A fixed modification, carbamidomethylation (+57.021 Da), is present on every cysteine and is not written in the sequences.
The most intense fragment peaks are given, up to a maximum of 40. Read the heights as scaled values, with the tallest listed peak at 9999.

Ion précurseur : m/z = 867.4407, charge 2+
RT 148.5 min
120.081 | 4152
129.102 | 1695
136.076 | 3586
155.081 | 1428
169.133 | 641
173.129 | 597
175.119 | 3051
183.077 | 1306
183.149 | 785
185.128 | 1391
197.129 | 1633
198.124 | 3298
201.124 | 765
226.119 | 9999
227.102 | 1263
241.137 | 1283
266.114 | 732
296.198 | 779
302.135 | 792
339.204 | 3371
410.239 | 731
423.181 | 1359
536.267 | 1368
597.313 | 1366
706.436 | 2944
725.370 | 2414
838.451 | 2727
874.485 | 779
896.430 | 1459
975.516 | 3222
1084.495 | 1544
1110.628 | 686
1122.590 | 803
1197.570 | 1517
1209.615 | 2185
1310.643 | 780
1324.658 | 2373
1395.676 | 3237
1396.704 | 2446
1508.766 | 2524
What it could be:
1) (+26)-AQLADSFHLQQFFR: 0.85
Explained intensity: 61%
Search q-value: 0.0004
Source protein: Spectrin alpha chain, non-erythrocytic 1 (Sptan1, P16546)
Taxon: Mus musculus
Residues the ladder does not order: A1-Q2, Q11-F13
Fragment matches:
120.081  imm. F
175.119  y1
185.128  LA internal
198.124  a2
226.119  b2
339.204  b3
410.239  b4
597.313  y4
725.370  y5
838.451  y6
896.430  b8
975.516  y7
1122.590  y8
1209.615  y9
1324.658  y10
1395.676  y11
1508.766  y12

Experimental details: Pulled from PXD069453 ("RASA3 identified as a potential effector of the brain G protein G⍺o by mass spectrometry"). The sample comes from Mus musculus. Sample conditions: material: whole brain lysate immunoprecipitate; treatment: anti-Gαo IP, GDP; dose: 100 µM nucleotide; extract: gel plug in-gel tryptic digest. The sample was digested using trypsin. Measured on Q Exactive Plus.